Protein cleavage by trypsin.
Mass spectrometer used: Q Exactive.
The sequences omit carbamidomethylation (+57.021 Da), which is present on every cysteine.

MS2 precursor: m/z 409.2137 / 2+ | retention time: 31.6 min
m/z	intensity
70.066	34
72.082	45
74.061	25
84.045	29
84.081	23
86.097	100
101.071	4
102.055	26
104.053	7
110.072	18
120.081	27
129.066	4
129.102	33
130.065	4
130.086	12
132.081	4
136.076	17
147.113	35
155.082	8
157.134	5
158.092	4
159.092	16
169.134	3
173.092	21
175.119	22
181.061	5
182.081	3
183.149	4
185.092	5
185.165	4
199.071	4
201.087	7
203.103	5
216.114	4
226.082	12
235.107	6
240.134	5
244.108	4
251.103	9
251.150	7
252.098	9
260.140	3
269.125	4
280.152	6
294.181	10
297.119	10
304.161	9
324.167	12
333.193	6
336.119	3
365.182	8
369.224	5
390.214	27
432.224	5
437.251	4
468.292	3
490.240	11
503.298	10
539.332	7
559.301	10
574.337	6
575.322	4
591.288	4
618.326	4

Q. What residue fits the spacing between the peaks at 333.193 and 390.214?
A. gap=57.021; residue=glycine (G); residue mass=57.021

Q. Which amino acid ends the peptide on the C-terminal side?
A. Lysine, K.

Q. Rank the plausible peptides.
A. ENALGWK (high, 99%)

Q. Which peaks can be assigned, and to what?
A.
- 86.097: L/I immonium
- 147.113: y1
- 129.102: y1-H2O
- 84.045: E-H2O immonium
- 390.214: y3
- 102.055: a1
- 84.081: K-NH3 immonium
- 159.092: W immonium
- 226.082: b2-H2O
- 130.086: y1-NH3
- 503.298: y4
- 297.119: b3-H2O
- 574.337: y5
- 333.193: y2

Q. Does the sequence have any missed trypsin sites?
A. None.